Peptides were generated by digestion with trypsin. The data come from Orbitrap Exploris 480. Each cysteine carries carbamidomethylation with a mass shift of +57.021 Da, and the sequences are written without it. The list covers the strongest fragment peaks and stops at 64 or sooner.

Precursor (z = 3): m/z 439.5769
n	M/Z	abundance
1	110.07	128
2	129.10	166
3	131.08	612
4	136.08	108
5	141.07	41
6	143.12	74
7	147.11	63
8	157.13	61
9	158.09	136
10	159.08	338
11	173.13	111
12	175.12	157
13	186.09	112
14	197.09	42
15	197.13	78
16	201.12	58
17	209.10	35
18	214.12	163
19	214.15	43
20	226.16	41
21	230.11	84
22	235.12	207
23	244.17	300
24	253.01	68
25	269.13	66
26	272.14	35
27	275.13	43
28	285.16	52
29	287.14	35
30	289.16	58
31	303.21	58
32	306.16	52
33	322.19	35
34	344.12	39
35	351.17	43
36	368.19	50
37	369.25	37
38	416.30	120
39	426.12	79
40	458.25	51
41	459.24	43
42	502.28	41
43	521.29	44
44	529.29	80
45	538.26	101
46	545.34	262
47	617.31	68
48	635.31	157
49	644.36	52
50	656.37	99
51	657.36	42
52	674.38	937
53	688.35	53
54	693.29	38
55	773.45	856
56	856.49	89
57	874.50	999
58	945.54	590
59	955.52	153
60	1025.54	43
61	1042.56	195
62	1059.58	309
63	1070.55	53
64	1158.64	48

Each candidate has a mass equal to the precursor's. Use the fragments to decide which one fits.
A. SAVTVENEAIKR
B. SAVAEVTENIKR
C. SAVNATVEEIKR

C, sequence SAVNATVEEIKR. Count the b and y ions that match: 6 for A, 6 for B and 11 for C.

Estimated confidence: 99%
Ions assigned: 874.50 y(7), 674.38 y(5), 773.45 y(6), 131.08 a(2), 945.54 y(8), 159.08 b(2), 1059.58 y(9), 545.34 y(4), 1042.56 y(9)-NH3, 214.12 int. VN, 175.12 y(1), 158.09 y(1)-NH3, 416.30 y(3), 186.09 int. NA, 173.13 int. TV-CO, 656.37 y(5)-H2O, 856.49 y(7)-H2O, 269.13 int. NAT-H2O, 303.21 y(2), 201.12 int. TV, 285.16 int. AVN, 1158.64 y(10), 521.29 y(9)-H2O^2, 141.07 b(2)-H2O, 287.14 int. NAT